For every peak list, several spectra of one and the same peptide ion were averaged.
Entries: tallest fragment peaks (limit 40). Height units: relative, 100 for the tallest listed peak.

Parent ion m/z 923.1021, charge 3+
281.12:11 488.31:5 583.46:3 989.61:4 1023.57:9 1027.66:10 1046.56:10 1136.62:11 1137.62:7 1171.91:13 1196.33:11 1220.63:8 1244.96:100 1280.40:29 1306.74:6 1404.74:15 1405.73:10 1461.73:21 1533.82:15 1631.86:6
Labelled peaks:
  989.61 y10
  1046.56 y11 +G
  1220.63 y13 +SS
  1404.74 y15 +PS
  1461.73 y16 +G
  488.31 y16 3+
  1631.86 y18 +VA
  1196.33 y25 2+
  1244.96 y26 2+ +P
  1280.40 y27 2+ +A
  1023.57 b10
  1136.62 b11 +L
  1306.74 b13 +VA
  1027.66 y22-H2O 2+
  1405.73 y15 isotope
Assignment: AHAPGVYPDDLVAGPSSSGGAGGDRDVDK (prob. 0.90)
Modifications: none

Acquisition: The sample originates from Zea mays. The experiment used HCD for fragmentation. Fragment m/z values are accurate only to about 0.5.